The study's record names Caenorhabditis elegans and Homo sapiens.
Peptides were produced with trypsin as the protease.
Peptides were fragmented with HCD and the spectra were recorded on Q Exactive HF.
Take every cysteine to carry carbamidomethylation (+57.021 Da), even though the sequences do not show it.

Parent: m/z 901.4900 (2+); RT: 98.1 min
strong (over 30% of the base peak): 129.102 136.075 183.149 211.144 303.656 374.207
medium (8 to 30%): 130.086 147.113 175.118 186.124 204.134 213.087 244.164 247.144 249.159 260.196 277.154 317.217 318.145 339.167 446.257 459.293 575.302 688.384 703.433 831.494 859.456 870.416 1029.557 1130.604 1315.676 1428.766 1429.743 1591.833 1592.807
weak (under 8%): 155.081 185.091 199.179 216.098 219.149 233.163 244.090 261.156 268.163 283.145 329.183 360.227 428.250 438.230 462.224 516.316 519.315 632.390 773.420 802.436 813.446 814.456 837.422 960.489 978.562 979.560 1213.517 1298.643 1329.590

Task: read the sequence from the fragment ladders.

The neutral mass calculated from the precursor m/z 901.4900 and charge 2+ is 1800.965 Da.

Starting from water plus a proton (19.018), the y series reads from the C-terminus:
y1 147.113: +128.095 = K
y2 204.134: +57.021 = G
y3 317.217: +113.083 = L/I
y4 446.257: +129.040 = E
y5 575.302: +129.045 = E
y6 688.384: +113.082 = L/I
y7 802.436: +114.052 = N
y8 859.456: +57.020 = G
y10 1029.557: +170.101 = a gap (could be A + V, or G + L/I, in either order)
y11 1130.604: +101.047 = T
y13 1315.676: +185.072 = a gap (could be A + N, or G + Q, in either order)
y14 1428.766: +113.090 = L/I
y15 1591.833: +163.067 = Y
From the last y ion up to MH+: 210.14 = a gap (could be L/I + P, in either order)

The b ions, taken from the N-terminus, build up from a proton (1.007):
b2 211.144: +210.137 = a gap (could be L/I + P, in either order)
b3 374.207: +163.063 = Y
b 773.420: +399.213 = a gap, left open

From these steps alone: <210.137>YL<185.072>T<170.101>GNLEELGK. L is written for L/I.

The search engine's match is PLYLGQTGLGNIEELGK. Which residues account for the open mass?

210.137: PL, 210.137 by calculation
185.072: GQ, 185.080 by calculation
170.101: GL, 170.106 by calculation
The peptide's calculated mass is 1800.962 Da.

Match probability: 0.99
Annotation: 129.10 (y1-H2O); 130.09 (y1-NH3); 136.08 (immonium Y); 147.11 (y1); 183.15 (a2); 186.12 (y2-H2O); 204.13 (y2); 211.14 (b2); 249.16 (int. LY-CO); 277.15 (int. LY); 317.22 (y3); 329.18 (int. TGLG); 374.21 (b3); 428.25 (y4-H2O); 446.26 (y4); 575.30 (y5); 688.38 (y6); 773.42 (b7); 802.44 (y7); 859.46 (y8); 1029.56 (y10); 1130.60 (y11); 1315.68 (y13); 1428.77 (y14); 1591.83 (y15)